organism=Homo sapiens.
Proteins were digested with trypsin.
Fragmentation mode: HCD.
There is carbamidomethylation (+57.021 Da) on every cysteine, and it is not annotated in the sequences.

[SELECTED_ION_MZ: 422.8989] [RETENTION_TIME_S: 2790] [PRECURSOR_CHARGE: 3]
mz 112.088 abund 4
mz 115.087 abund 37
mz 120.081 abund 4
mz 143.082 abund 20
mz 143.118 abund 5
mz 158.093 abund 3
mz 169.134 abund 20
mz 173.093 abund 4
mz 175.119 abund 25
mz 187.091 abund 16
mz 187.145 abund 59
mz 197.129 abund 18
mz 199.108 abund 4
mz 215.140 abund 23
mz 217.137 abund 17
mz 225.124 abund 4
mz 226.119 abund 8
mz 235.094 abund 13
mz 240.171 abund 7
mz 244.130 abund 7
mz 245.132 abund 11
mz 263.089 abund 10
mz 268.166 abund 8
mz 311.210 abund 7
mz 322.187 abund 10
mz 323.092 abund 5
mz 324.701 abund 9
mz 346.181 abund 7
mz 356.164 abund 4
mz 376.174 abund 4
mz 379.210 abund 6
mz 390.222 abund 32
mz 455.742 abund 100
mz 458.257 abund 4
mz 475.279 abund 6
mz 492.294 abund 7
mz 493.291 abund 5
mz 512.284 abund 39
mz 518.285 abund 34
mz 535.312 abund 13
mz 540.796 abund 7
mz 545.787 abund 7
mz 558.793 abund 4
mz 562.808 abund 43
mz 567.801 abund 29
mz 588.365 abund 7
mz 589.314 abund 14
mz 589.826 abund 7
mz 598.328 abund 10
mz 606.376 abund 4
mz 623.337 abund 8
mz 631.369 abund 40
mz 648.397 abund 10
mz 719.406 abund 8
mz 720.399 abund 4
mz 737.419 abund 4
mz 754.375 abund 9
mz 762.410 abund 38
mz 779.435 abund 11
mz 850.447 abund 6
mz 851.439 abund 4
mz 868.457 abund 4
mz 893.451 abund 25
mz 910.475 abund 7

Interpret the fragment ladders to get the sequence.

From precursor m/z 422.8989 and charge 3+, the neutral mass comes to 1265.675 Da.

y ladder as read from the C-terminus, with water plus a proton (19.018) as the base:
y1 175.119: +156.101 = R
y2 322.187: +147.068 = F
y4 535.312: +213.125 = a gap (could be G + R, or N + V, in either order)
y5 648.397: +113.085 = L/I
y6 779.435: +131.038 = M
y7 910.475: +131.040 = M
Taking the last y ion from MH+ leaves 356.21 = a gap of unknown composition

b ions: N-terminus first, starting mass one proton (1.007):
b2 143.082: +142.075 = possibly A + A
b3 244.130: +101.048 = T

Given the precursor mass, the b ion at 244.130 and the y ion at 910.475 break bonds that are 113.08 apart: L/I

Result: [142.075 Da]TLMML[213.125 Da]FR, incomplete where a mass is shown. Read L as L or I.

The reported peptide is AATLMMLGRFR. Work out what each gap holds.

Gap 142.075 -> AA (142.074)
Gap 213.125 -> GR (213.123)
Whole peptide: calculated 1265.674 Da, measured 1265.675.

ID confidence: 99%
Annotated peaks:
455.742 y7²⁺
187.145 internal TL-CO
562.808 y9²⁺
631.369 y5-NH3
512.284 y8²⁺
762.410 y6-NH3
115.087 a2
518.285 y4-NH3
390.222 y6²⁺
175.119 y1
893.451 y7-NH3
215.140 internal TL
143.082 b2
197.129 internal TL-H2O
217.137 internal LM-CO
535.312 y4
235.094 internal MM-CO
779.435 y6
245.132 internal LM
263.089 internal MM
648.397 y5
322.187 y2
598.328 y10²⁺
324.701 y5²⁺
226.119 b3-H2O
346.181 internal TLM
910.475 y7
244.130 b3
112.088 immonium R-NH3
458.257 internal MLGR
173.093 internal AT
376.174 internal LMM
120.081 immonium F
158.093 y1-NH3